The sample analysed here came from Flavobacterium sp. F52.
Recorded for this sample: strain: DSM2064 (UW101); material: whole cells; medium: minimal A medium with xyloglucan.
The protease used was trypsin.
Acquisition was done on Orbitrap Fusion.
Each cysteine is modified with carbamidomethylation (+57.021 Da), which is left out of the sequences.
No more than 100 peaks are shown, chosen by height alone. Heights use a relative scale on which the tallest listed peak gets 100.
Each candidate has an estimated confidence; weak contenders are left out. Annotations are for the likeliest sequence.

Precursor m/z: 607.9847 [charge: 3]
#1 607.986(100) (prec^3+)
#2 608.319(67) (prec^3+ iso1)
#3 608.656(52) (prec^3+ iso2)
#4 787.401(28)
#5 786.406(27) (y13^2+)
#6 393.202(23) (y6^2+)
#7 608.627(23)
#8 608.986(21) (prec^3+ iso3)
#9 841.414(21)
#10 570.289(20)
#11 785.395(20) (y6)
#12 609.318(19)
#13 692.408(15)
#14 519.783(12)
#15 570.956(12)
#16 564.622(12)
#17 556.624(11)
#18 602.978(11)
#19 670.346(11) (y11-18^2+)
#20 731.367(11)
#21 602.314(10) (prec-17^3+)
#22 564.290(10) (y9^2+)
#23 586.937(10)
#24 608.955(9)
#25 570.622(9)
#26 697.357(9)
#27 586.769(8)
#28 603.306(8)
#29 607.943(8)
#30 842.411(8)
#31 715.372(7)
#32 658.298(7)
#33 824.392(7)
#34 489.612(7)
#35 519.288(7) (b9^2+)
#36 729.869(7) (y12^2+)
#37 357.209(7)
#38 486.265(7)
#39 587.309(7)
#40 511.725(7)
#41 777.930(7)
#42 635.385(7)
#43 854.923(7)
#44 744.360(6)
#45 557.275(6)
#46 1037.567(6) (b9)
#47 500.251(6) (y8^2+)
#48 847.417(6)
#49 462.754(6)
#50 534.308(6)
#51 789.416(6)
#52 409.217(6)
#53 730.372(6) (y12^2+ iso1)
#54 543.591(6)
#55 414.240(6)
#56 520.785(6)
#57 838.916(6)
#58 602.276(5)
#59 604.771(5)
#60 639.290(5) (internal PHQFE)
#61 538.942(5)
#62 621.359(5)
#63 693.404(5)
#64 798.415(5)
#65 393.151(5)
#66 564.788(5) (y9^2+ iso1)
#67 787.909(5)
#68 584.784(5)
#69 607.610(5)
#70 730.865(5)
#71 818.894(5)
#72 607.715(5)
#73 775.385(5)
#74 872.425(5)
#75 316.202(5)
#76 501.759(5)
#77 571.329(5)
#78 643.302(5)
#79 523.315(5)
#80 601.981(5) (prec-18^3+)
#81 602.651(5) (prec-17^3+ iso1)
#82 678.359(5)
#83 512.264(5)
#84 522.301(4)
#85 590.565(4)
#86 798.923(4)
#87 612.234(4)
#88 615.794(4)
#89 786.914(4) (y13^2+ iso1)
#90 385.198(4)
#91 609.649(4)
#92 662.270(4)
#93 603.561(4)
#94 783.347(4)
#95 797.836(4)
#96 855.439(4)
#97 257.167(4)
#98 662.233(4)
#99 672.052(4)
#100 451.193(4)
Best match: LHLTTEKVDPHQFEK
Chance of being right: 90%
Calculated monoisotopic mass: 1820.9421 Da
Bonds covered: 5 of 14
Observed mass: 1820.932 Da